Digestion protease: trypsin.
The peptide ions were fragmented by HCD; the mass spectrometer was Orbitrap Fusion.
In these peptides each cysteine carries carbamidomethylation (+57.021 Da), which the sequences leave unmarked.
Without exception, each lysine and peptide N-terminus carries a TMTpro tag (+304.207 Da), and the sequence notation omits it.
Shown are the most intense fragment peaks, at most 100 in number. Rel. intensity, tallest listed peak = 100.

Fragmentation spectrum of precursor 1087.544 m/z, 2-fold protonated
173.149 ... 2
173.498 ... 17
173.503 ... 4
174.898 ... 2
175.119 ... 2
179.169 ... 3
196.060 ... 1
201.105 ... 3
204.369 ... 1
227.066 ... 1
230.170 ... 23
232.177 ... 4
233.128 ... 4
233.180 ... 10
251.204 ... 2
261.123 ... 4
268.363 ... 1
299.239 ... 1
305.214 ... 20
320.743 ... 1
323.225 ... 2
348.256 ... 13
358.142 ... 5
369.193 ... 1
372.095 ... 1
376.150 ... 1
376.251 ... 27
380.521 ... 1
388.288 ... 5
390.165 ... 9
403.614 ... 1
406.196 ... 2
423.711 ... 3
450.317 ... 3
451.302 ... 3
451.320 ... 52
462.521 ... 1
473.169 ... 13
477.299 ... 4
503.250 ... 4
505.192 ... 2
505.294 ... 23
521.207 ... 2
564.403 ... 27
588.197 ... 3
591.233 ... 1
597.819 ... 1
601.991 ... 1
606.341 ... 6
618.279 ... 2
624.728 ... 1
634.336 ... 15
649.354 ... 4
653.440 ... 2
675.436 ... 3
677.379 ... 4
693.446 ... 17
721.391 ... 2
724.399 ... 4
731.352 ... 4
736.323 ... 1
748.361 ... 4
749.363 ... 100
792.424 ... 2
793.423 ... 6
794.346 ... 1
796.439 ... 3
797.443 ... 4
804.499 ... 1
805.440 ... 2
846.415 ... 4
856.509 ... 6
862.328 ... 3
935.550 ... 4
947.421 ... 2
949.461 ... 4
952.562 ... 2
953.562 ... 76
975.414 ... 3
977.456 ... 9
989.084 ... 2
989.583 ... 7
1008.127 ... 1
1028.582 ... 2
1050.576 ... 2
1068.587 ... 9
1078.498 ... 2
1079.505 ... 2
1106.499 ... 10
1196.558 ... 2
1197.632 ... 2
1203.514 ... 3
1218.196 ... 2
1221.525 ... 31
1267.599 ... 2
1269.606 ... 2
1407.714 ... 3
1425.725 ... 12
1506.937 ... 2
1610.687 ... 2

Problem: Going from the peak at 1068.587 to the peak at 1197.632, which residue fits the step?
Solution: The spacing comes out at 129.045. That corresponds to glutamate (E), residue mass 129.043.

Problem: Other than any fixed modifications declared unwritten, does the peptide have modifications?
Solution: The answer is no.

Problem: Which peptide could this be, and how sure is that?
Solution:
* AEEDPMEDPYELK (firm)

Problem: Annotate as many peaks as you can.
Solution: b4 749.363; y5 953.562; y1 451.320; b8 1221.525; y2 564.403; b1 376.251; b2 505.294; tag ion 305.214; y3 693.446; b3 634.336; a1 348.256; int EDPM 473.169; y9 1425.725; b7 1106.499; y6 1068.587; b6 977.456; int PYE 390.165; a3 606.341; y4 856.509; int PME 358.142; a6 949.461; int PY 261.123; int PYEL 503.250; int PY-CO 233.128; b5 846.415; y5-H2O 935.550; a2 477.299; b4-H2O 731.352; b8-H2O 1203.514; y3-H2O 675.436; y9-H2O 1407.714; y7 1197.632; b11 1610.687; y6-H2O 1050.576; int EDPY 505.192; a7 isotope 1079.505; int YEL 406.196; a7 1078.498; int DPY 376.150

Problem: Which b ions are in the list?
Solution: b1, b2, b3, b4, b5, b6, b7, b8 and b11.

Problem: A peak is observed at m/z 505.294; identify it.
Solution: The ion b2 accounts for m/z 505.294: the first 2 residues (AE), charge 1+.

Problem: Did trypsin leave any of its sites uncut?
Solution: No site was missed.